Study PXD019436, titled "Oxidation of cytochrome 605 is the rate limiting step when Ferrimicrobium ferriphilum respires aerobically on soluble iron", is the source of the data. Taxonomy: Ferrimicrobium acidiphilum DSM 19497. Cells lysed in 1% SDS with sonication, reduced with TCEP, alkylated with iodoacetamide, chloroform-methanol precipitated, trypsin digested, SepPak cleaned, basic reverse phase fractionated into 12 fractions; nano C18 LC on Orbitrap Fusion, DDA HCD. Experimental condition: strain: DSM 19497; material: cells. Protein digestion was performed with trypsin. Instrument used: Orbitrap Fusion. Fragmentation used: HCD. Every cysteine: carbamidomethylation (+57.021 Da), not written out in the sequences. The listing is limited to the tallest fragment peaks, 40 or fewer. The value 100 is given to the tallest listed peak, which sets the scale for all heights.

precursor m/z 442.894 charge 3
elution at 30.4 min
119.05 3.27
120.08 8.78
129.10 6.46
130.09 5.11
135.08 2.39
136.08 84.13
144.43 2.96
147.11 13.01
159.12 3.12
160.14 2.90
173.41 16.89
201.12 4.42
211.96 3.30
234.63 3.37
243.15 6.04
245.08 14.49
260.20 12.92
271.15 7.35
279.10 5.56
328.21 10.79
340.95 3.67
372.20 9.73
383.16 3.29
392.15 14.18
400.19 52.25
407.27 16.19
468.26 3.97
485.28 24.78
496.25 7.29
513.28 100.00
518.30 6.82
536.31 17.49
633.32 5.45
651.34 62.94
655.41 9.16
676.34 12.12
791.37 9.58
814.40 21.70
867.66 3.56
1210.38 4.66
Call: NRELYDEFLK, very strong
Modifications: none; Formula: C60H91N15O19; Theoretical neutral mass: 1325.6616 Da; Source protein: HTH-type transcriptional repressor KstR2 (kstR21, A0A0D8FVG8); Protein positions: 119-128; Observed mass: 1325.660 Da
Peak identities: 513.28 is b4+; 136.08 is immonium Y; 651.34 is y5+; 400.19 is b3+; 485.28 is a4+; 814.40 is y6+; 536.31 is y4+; 407.27 is y3+; 245.08 is internal DE; 392.15 is internal DEF; 147.11 is y1+; 260.20 is y2+; 676.34 is b5+; 372.20 is a3+; 791.37 is b6+; 120.08 is immonium F; 271.15 is b2+; 496.25 is b4-NH3+; 518.30 is y4-H2O+; 129.10 is y1-H2O+; 279.10 is internal YD; 633.32 is y5-H2O+; 130.09 is y1-NH3+